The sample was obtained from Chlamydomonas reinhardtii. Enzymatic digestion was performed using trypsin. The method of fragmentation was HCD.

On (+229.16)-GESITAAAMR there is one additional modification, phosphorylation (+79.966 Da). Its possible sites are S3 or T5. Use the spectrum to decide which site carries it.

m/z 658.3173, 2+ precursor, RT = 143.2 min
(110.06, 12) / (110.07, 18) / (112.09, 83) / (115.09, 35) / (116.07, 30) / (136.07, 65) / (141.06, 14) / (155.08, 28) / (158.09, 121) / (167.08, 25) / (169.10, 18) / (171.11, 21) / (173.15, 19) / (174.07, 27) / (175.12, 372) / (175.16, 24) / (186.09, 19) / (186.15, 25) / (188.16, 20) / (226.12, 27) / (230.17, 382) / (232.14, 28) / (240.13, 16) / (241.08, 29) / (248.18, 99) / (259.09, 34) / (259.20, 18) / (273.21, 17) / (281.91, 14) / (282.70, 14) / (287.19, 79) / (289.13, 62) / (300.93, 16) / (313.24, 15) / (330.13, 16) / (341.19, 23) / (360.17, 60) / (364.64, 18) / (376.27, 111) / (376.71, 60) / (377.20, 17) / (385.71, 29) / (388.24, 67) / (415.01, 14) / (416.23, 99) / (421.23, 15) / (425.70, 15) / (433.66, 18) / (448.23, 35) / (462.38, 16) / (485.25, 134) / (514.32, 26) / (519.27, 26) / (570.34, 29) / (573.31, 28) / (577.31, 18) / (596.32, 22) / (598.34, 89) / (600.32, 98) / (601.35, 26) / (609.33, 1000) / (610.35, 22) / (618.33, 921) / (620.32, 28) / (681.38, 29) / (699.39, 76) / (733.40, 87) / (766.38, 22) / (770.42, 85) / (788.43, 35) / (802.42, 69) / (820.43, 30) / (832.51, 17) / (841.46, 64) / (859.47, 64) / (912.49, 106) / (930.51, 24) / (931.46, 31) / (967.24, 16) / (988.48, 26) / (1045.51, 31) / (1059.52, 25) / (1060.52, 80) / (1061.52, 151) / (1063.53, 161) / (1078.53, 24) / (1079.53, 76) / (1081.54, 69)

The modification lies on S3, hence (+229.16)-GES(+79.97)ITAAAMR. The ions y6 at 620.32 and y7 at 733.40 fit S3 and not T5.

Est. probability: 0.99
Fragment ions: [(609.33, "precursor-H3PO4^2"), (230.17, "whole tag"), (175.12, "y1"), (485.25, "b3-H3PO4"), (158.09, "y1-NH3"), (912.49, "b8-H3PO4"), (416.23, "b2"), (598.34, "b4-H3PO4"), (733.40, "y7"), (770.42, "b6-H3PO4"), (112.09, "imm(R-NH3)"), (287.19, "b1"), (699.39, "b5-H3PO4"), (802.42, "y8-H3PO4"), (388.24, "a2"), (841.46, "b7-H3PO4"), (289.13, "y2-NH3"), (360.17, "y3-NH3"), (448.23, "y4"), (931.46, "y9-H3PO4"), (620.32, "y6"), (519.27, "y5"), (259.20, "a1"), (377.20, "y3")]